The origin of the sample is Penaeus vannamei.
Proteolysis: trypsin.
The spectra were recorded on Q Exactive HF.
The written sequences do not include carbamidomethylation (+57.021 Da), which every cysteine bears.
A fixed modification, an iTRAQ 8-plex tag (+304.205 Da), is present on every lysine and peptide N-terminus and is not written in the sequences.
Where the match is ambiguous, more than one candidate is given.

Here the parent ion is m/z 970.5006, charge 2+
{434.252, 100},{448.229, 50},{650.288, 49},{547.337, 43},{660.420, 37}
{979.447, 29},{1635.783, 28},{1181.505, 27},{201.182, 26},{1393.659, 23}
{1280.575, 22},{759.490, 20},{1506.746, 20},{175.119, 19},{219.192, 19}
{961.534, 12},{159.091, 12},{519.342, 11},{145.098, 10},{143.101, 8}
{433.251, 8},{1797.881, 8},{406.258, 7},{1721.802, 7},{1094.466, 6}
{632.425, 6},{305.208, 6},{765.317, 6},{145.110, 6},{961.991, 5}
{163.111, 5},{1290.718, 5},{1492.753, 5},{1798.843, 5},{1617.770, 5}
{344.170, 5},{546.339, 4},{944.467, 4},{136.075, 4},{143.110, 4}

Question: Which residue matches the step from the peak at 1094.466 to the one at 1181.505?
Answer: gap=87.039; residue=serine (S); residue mass=87.032

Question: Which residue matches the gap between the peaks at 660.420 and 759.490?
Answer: The spacing comes out at 99.070. That corresponds to valine (V), residue mass 99.068.

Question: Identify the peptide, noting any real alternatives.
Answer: EILVSDTIDSDSWR
Est. probability: 99%

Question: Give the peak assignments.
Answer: 159.091 = Imm-W | 175.119 = y1+ | 344.170 = y2-NH3+ | 406.258 = a1+ | 434.252 = b1+ | 448.229 = y3+ | 519.342 = a2+ | 547.337 = b2+ | 632.425 = a3+ | 650.288 = y5+ | 660.420 = b3+ | 759.490 = b4+ | 765.317 = y6+ | 961.534 = b6+ | 961.991 = parent-NH3++ | 979.447 = y8+ | 1094.466 = y9+ | 1181.505 = y10+ | 1280.575 = y11+ | 1290.718 = b9+ | 1393.659 = y12+ | 1492.753 = b11+ | 1506.746 = y13+

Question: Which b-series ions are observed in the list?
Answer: b1, b2, b3, b4, b6, b9 and b11.

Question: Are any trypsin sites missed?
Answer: No missed sites.